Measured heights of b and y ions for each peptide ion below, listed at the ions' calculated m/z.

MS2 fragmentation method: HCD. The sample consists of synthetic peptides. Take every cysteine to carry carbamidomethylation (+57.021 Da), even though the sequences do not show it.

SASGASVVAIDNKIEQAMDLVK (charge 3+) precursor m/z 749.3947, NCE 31
147.113	33	y_1
159.076	59	b_2
246.108	18	b_3
246.181	18	y_2
303.130	11	b_4
359.265	11	y_3
374.167	20	b_5
474.292	9	y_4
560.267	8	b_7
644.850	10	y_11²⁺
676.370	16	y_6
702.364	22	y_12²⁺
758.906	25	y_13²⁺
794.424	100	y_14²⁺
804.428	11	y_7
843.958	96	y_15²⁺
893.493	38	y_16²⁺
933.471	23	y_8
937.009	70	y_17²⁺
972.527	22	y_18²⁺
1001.038	40	y_19²⁺
1044.554	81	y_20²⁺
1046.555	27	y_9
1288.693	12	y_11
1403.720	19	y_12

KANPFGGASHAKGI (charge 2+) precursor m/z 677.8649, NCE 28
200.139	9	b_2
314.182	16	b_3
317.218	27	y_3
388.255	14	y_4
484.241	16	b_10²⁺
519.759	17	b_11²⁺
521.277	13	y_11²⁺
578.299	14	y_12²⁺
583.807	100	b_12²⁺
612.318	37	b_13²⁺
797.426	9	y_9
967.474	10	b_10
1038.512	28	b_11
1041.548	48	y_11
1226.628	11	y_13

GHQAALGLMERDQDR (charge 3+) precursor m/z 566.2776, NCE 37
175.119	39	y_1
195.088	100	b_2
290.146	2	y_2
323.146	20	b_3
345.170	7	y_5²⁺
394.183	4	b_4
409.691	1	y_6²⁺
418.204	29	y_3
465.220	2	b_5
475.211	2	y_7²⁺
531.753	2	y_8²⁺
533.231	6	y_4
560.264	10	y_9²⁺
578.305	1	b_6
616.806	12	y_10²⁺
635.326	3	b_7
652.325	23	y_11²⁺
687.843	58	y_12²⁺
689.333	1	y_5
748.410	1	b_8
751.873	67	y_13²⁺
1119.521	1	y_9

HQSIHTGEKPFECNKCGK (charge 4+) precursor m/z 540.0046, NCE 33
147.113	37	y_1
204.134	35	y_2
266.125	36	b_2
302.154	67	b_5²⁺
352.677	13	b_6²⁺
353.157	16	b_3
364.165	45	y_3
445.709	16	b_8²⁺
466.241	73	b_4
492.260	15	y_4
509.757	22	b_9²⁺
518.906	19	y_13³⁺
564.592	36	y_14³⁺
570.252	29	y_9²⁺
603.300	17	b_5
606.303	26	y_5
631.298	15	y_16³⁺
634.300	25	y_10²⁺
673.984	19	y_17³⁺
696.339	13	b_12²⁺
727.332	48	y_12²⁺
766.333	34	y_6
776.354	15	b_13²⁺
777.856	100	y_13²⁺
833.376	18	b_14²⁺
846.385	13	y_14²⁺
890.411	16	b_8
895.376	24	y_7
977.438	12	b_16²⁺
1042.444	15	y_8
1139.497	65	y_9

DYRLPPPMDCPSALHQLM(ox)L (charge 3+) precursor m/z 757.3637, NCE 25
132.102	29	y_1
279.137	54	y_2
323.171	45	b_5²⁺
371.698	66	b_6²⁺
420.224	61	b_7²⁺
421.234	8	y_7²⁺
435.199	12	b_3
485.744	7	b_8²⁺
513.276	77	y_9²⁺
520.280	7	y_4
543.258	26	b_9²⁺
548.283	67	b_4
593.291	25	y_10²⁺
623.273	52	b_10²⁺
645.336	38	b_5
657.339	25	y_5
770.423	21	y_6
841.460	17	y_7
928.492	19	y_8
939.935	14	b_16²⁺
970.482	30	b_8
996.477	29	b_17²⁺
996.497	29	y_17²⁺
1025.545	100	y_9
1085.508	52	b_9
1245.539	19	b_10

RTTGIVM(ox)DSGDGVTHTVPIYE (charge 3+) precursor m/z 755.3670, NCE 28
148.060	54	y_1
311.124	100	y_2
314.692	3	b_6²⁺
388.210	3	b_7²⁺
424.208	3	y_3
521.261	44	y_4
529.309	14	b_5
628.378	22	b_6
772.362	17	b_15²⁺
775.413	6	b_7
822.886	47	b_16²⁺
858.436	8	y_7
872.420	83	b_17²⁺
890.440	8	b_8
920.947	20	b_18²⁺
959.483	4	y_8
977.472	85	b_9
977.489	85	b_19²⁺
1034.494	6	b_10
1059.020	9	b_20²⁺
1149.521	7	b_11
1406.658	7	b_14

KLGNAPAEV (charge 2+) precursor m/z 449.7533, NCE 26
118.086	56	y_1
242.186	2	b_2
242.648	1	b_5²⁺
247.129	8	y_2
291.174	15	b_6²⁺
299.208	1	b_3
326.692	3	b_7²⁺
391.214	4	b_8²⁺
413.251	3	b_4
415.219	13	y_4
484.288	47	b_5
486.256	2	y_5
581.341	6	b_6
652.378	80	b_7
781.420	100	b_8

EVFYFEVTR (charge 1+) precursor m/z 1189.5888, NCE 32
175.119	93	y_1
229.118	44	b_2
276.167	23	y_2
375.235	58	y_3
376.187	100	b_3
504.278	8	y_4
539.250	48	b_4
651.346	11	y_5
686.318	25	b_5
814.409	16	y_6
815.361	38	b_6
914.429	10	b_7
961.478	12	y_7
1060.546	43	y_8

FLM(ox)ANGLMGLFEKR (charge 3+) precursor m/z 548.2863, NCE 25
152.111	1	y_2²⁺
175.119	2	y_1
261.160	21	b_2
290.166	2	y_4²⁺
303.214	5	y_2
346.708	1	y_5²⁺
375.219	4	y_6²⁺
408.195	5	b_3
432.257	1	y_3
440.739	3	y_7²⁺
479.232	1	b_4
525.792	2	y_9²⁺
579.325	6	y_4
582.813	9	y_10²⁺
618.332	33	y_11²⁺
650.297	3	b_6
691.850	100	y_12²⁺
748.392	14	y_13²⁺
749.430	13	y_6
763.381	3	b_7
880.471	6	y_7
951.443	1	b_9
1050.576	1	y_9
1164.619	1	y_10

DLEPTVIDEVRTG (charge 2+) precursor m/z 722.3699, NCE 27
177.087	1	y_2
229.118	38	b_2
333.188	6	y_3
358.161	17	b_3
395.209	1	y_7²⁺
432.257	6	y_4
455.214	1	b_4
543.793	100	y_10²⁺
556.261	1	b_5
561.299	6	y_5
608.314	6	y_11²⁺
655.330	4	b_6
676.326	26	y_6
768.414	2	b_7
789.410	39	y_7
888.479	17	y_8
989.526	9	y_9
1086.579	70	y_10
1111.552	1	b_10
1215.622	6	y_11
1267.653	1	b_11

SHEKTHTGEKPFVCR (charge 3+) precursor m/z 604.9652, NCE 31
175.119	10	y_1
225.098	61	b_2
339.673	21	y_5²⁺
354.141	19	b_3
411.199	7	b_7²⁺
434.218	11	y_3
468.242	6	y_7²⁺
482.236	6	b_4
504.231	14	b_9²⁺
547.277	19	y_9²⁺
568.278	40	b_10²⁺
581.286	13	y_4
615.806	11	y_10²⁺
666.330	14	y_11²⁺
678.339	100	y_5
730.377	22	y_12²⁺
794.899	46	y_13²⁺
806.434	12	y_6
992.498	14	y_8
1007.454	7	b_9